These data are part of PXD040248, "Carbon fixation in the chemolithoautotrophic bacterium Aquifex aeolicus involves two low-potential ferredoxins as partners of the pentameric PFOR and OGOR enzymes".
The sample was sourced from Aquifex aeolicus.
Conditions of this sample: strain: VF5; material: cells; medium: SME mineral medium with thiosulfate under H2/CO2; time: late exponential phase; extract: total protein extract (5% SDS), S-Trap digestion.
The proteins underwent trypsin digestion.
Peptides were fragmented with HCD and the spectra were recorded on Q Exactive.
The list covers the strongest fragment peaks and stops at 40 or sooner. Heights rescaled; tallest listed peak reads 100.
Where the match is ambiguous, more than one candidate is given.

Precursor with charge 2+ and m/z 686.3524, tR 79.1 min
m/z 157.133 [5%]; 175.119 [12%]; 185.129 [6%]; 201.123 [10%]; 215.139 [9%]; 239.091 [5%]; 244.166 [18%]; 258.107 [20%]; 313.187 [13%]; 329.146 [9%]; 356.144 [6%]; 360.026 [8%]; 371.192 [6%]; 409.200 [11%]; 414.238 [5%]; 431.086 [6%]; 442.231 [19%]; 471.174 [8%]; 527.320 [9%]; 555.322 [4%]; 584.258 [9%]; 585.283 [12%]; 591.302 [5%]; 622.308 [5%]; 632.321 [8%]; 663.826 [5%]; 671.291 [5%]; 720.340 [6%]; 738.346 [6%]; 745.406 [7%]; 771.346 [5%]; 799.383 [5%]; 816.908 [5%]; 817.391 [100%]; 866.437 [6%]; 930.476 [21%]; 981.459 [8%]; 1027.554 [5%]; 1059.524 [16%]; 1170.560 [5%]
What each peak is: y5 at 591.302 | y6 at 720.340 | y7 at 817.391 | y7^2 at 409.200 | y8 at 930.476 | y9 at 1059.524 | b2 at 185.129 | b3 at 313.187 | b4 at 442.231 | b5 at 555.322 | y7-H2O at 799.383 | y10-NH3 at 1170.560 | y10-H2O^2 at 585.283 | a2 at 157.133 | a4 at 414.238 | a5 at 527.320 | int LS at 201.123 | int QE at 258.107 | int AQE at 329.146 | int PEE at 356.144 | int QEI at 371.192 | int PEED at 471.174 | int PEEDL at 584.258 | int PEEDLS at 671.291
Ranked matches: {"LAQEIPEEDLSK": 0.99}
Chemical formula: C59H98N14O23; Precursor error: -2.0 ppm; Intensity explained: 73%; Bonds covered: 6 of 11; Protein: Uncharacterized protein aq_1824 (aq_1824, O67685); Taxon: Aquifex aeolicus; Neutral mass: 1370.690 Da; Order not shown by the fragments: L1-A2, E8-K12